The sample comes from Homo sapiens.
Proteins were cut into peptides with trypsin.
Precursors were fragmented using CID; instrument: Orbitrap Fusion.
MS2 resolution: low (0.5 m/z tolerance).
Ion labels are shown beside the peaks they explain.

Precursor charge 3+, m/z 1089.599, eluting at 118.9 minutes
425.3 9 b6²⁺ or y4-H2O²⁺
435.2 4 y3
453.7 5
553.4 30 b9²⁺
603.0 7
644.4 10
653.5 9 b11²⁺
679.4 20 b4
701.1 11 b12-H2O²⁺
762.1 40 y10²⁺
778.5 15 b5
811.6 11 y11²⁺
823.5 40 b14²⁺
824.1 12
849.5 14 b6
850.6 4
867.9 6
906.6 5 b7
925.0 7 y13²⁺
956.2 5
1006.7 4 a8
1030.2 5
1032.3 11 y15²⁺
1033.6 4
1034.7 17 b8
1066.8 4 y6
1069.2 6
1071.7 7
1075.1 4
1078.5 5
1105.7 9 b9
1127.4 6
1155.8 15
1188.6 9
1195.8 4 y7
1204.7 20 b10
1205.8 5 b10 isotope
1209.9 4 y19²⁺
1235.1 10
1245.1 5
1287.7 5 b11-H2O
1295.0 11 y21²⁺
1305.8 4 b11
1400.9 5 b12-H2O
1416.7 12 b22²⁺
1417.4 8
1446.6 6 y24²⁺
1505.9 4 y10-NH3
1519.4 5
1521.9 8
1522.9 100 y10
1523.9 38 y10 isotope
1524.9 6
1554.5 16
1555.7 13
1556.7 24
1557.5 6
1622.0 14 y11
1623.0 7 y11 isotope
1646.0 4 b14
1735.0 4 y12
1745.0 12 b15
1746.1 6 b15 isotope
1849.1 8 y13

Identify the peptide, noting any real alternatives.
  [TMTpro]-ASTDVAGQAVTINLVPTEEQAK[TMTpro]PYR (0.99)

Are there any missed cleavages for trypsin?
Missed cleavages: none.

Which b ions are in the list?
b4, b5, b6, b7, b8, b9, b10, b11, b14, b15 and b22.